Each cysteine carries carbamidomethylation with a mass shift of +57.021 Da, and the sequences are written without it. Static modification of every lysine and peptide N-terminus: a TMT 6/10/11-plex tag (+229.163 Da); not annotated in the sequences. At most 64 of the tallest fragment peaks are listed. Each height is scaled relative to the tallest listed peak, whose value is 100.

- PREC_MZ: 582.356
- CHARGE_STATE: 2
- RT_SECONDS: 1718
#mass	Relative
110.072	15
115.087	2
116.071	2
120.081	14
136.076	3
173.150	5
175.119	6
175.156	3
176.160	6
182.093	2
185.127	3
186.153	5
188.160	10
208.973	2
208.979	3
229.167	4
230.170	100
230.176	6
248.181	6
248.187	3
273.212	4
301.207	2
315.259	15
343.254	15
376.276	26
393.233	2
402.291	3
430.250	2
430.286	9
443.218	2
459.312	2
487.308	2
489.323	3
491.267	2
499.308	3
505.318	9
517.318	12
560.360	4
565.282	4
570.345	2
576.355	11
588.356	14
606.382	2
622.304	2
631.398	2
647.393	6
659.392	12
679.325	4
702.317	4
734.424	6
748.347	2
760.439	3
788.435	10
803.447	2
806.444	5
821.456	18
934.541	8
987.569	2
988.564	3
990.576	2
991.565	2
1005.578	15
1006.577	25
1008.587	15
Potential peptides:
  LSSAAEK [very high]
Share of listed intensity explained: 58%
Bond coverage: 6 of 6
Organism: Homo sapiens
Neutral mass: 1162.697 Da
Order not shown by the fragments: none
Peaks accounted for:
tag ion	230.170
y1	376.276
y6	821.456
b1	343.254
a1	315.259
b4	588.356
b5	659.392
b3	517.318
y3	576.355
b6	788.435
b2	430.286
y2	505.318
y5	734.424
y4	647.393
a4	560.360
a3	489.323
a6	760.439
a2	402.291
b3-H2O	499.308
y2-H2O	487.308
b4-H2O	570.345
a5	631.398
y6-H2O	803.447

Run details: Sample from Homo sapiens. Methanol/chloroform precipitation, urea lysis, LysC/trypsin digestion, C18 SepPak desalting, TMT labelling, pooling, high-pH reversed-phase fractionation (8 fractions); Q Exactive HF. Sample details: run type: fraction series; material: cells; fraction: 4. The digesting enzyme was trypsin. How were the spectra acquired? On Q Exactive HF, using HCD.